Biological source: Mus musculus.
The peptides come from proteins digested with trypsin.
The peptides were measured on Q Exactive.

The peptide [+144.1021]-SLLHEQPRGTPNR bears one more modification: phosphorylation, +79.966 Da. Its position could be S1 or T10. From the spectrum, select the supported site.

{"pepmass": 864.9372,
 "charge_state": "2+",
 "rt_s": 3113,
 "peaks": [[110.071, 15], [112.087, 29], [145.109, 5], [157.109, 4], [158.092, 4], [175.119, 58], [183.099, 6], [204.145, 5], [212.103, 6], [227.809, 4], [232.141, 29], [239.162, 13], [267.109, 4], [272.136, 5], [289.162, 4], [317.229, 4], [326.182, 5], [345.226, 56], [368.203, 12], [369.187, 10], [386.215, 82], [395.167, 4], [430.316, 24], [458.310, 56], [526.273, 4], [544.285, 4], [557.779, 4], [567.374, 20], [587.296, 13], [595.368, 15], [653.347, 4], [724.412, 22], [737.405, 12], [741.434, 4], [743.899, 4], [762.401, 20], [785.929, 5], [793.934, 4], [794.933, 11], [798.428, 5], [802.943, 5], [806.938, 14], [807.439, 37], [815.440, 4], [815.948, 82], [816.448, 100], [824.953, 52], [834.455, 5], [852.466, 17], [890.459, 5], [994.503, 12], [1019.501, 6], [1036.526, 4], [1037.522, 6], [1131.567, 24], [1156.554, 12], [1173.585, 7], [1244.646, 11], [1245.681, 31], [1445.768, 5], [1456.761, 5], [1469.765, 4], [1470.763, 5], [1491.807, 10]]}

The site is T10, that is, [+144.1021]-SLLHEQPRGT[+79.9663]PNR. Ion(s) b1 at 232.141, b2 at 345.226 and b3 at 458.310: match for T10, no match for S1.

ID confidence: 0.99
Annotated peaks: 816.448 -> prec-H3PO4++ isotope; 815.948 -> prec-H3PO4++; 386.215 -> y3; 175.119 -> y1; 458.310 -> b3; 345.226 -> b2; 1245.681 -> b10-H3PO4; 232.141 -> b1; 112.087 -> immonium R-NH3; 430.316 -> a3; 724.412 -> b5; 567.374 -> a4; 852.466 -> b6; 110.071 -> immonium H; 595.368 -> b4; 587.296 -> y10-H3PO4++; 368.203 -> y3-H2O; 369.187 -> y3-NH3; 1173.585 -> y10-H3PO4; 212.103 -> int PN; 1037.522 -> y9-H3PO4 isotope; 145.109 -> tag ion; 272.136 -> y2-NH3; 204.145 -> a1; 834.455 -> b6-H2O; 157.109 -> y1-H2O; 1036.526 -> y9-H3PO4; 158.092 -> y1-NH3; 267.109 -> int HE; 526.273 -> y5-H3PO4; 317.229 -> a2; 395.167 -> int HEQ; 289.162 -> y2